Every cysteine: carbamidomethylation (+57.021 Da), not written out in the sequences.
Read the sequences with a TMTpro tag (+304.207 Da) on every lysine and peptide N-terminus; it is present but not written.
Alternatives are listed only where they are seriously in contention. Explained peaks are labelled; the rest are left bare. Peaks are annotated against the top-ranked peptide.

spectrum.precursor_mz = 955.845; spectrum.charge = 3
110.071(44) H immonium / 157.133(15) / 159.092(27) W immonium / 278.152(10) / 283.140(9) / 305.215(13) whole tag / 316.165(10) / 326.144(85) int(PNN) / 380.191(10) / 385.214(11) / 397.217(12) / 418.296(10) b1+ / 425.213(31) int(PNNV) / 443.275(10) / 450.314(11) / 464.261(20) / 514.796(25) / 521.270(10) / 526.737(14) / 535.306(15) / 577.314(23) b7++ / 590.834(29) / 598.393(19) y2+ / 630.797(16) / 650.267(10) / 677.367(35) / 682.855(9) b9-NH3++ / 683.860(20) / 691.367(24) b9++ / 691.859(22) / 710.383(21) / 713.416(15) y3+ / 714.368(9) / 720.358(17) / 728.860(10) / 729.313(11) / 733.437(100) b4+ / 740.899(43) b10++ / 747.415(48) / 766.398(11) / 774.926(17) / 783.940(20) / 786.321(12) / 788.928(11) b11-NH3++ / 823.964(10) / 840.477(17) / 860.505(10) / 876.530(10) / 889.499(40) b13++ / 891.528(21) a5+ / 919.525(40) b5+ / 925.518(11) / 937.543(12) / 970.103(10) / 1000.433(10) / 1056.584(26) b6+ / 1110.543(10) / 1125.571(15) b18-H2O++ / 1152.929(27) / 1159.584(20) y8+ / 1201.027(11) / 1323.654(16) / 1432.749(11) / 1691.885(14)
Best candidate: LSLDWHPNNVLLAAGSCDFK
How sure: very high, 99%
Other contenders: none in contention
Calculated monoisotopic mass: 2864.5140 Da
Intensity explained: 48%
Bonds covered: 11 of 19
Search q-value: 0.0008
Observed mass: 2864.513 Da
Order not shown by the fragments: S2-D4, A14-C17, F19-K20

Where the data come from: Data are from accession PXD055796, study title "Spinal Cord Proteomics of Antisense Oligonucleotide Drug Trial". Material from Homo sapiens was analysed. Conditions of this sample: run type: fraction series; material: spinal cord tissue; extract: high-pH reversed-phase peptide fraction; fraction: 23. The digesting enzyme was trypsin. Spectra from Orbitrap Astral, fragmentation method HCD.